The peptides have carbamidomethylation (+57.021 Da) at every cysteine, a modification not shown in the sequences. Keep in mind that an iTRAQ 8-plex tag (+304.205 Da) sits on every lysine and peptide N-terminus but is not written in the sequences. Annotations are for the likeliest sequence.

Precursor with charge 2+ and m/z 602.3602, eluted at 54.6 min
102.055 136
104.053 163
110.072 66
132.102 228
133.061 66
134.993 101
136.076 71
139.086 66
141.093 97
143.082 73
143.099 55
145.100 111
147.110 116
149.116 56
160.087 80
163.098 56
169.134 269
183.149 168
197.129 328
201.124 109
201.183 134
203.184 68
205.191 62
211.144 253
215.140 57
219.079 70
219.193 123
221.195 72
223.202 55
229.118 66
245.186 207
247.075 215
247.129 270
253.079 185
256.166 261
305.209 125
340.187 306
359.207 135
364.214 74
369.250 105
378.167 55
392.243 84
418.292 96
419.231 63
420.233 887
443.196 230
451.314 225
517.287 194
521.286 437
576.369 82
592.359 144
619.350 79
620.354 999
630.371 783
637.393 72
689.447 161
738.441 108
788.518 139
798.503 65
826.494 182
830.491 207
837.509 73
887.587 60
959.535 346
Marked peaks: 132.102 [y1]; 245.186 [y2]; 392.243 [b1]; 521.286 [b2]; 620.354 [b3]; 830.491 [b5]; 959.535 [b6]; 592.359 [a3]; 340.187 [int(PLE)]; 102.055 [imm E]
Sequence: SEVPLELI [0.98]
Cleavage: one end was not made by the enzyme
Residues the ladder does not order: P4-L5

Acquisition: The sample derives from Penaeus vannamei. Sample conditions: material: hepatopancreas; treatment: white spot syndrome virus infection; time: 12 h post infection. Proteolytic enzyme: trypsin. Acquisition instrument: Q Exactive HF.